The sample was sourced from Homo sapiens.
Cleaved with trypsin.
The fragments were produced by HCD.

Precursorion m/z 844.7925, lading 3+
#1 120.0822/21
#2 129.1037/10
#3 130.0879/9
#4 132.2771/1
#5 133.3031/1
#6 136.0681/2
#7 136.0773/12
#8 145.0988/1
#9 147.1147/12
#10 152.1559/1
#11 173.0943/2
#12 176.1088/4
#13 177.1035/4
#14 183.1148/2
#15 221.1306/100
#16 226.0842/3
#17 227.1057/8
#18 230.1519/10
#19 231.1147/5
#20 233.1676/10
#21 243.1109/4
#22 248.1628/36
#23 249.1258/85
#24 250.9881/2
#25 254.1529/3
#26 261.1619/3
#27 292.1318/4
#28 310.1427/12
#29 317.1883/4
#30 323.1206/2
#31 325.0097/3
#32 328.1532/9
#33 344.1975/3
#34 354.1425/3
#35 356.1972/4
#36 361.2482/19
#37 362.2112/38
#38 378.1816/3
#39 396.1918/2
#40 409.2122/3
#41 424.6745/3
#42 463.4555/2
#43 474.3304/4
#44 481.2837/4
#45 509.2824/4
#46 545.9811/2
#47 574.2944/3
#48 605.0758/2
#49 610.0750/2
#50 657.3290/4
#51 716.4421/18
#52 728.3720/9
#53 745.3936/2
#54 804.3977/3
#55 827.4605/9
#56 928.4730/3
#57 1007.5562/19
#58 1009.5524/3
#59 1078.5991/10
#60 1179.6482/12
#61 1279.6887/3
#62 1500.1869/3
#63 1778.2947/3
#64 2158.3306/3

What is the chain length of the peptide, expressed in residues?
Peptide length = 22 residues.

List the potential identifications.
  TFIFPETVFTAVTAYQNQLITK, firm

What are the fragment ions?
immonium F 120.0822; y1-H2O 129.1037; y1-NH3 130.0879; immonium Y 136.0773; internal-TA-CO 145.0988; y1 147.1147; internal-TA 173.0943; a2 221.1306; internal-PE 227.1057; y2-H2O 230.1519; b2-H2O 231.1147; internal-FI-CO 233.1676; internal-QN 243.1109; y2 248.1628; b2 249.1258; internal-FI 261.1619; internal-YQ 292.1318; internal-PET-H2O 310.1427; internal-PET 328.1532; b3-H2O 344.1975; internal-NQL 356.1972; y3 361.2482; b3 362.2112; y4 474.3304; a4 481.2837; b4 509.2824; internal-PETVF 574.2944; y6 716.4421; y8 1007.5562; y9 1078.5991; y10 1179.6482

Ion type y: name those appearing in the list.
y1, y2, y3, y4, y6, y8, y9 and y10.